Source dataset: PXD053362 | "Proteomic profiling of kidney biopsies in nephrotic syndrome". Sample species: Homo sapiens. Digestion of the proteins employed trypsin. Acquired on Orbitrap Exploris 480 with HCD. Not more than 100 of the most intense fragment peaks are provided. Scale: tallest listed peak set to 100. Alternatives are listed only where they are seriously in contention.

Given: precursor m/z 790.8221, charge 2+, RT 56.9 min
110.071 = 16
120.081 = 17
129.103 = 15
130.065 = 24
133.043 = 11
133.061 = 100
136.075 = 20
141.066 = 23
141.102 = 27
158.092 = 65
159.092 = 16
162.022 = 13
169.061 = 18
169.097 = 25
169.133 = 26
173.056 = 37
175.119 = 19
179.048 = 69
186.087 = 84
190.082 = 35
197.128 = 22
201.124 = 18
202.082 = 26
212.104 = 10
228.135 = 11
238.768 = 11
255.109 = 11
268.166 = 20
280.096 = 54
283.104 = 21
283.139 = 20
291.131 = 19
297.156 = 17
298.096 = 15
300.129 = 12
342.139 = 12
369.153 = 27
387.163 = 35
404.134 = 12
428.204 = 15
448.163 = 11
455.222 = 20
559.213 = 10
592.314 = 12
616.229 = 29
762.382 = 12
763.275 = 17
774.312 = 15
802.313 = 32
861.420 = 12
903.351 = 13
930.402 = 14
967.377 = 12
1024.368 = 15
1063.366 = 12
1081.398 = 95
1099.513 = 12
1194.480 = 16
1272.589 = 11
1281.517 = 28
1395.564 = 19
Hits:
* NANSLGGGFHC[+57.0215]WTC[+57.0215], confident
Mods: carbamidomethylation on C11 and carbamidomethylation on C14
Cleavages seen: 7 of 13
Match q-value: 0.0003
From protein: Glycine amidinotransferase, mitochondrial (GATM, P50440)
Position in protein: 397-410
Observed mass: 1579.630 Da
Specificity: one end was not made by the enzyme
Order not fixed by the main ion series: N1-A2, G7-W12
Annotated peaks: y1 at 179.048; y2 at 280.096; y8 at 1024.368; y9 at 1081.398; y10 at 1194.480; y11 at 1281.517; y12 at 1395.564; b2 at 186.087; b3 at 300.129; b4 at 387.163; y3-18 at 448.163; b2-17 at 169.061; b3-17 at 283.104; b4-18 at 369.153; a2 at 158.092; int(SL) at 201.124; int(NS) at 202.082; int(LGG) at 228.135; int(HC[+57.0215]) at 298.096; imm(H) at 110.071; imm(F) at 120.081; imm(C(cam)) at 133.043; imm(W) at 159.092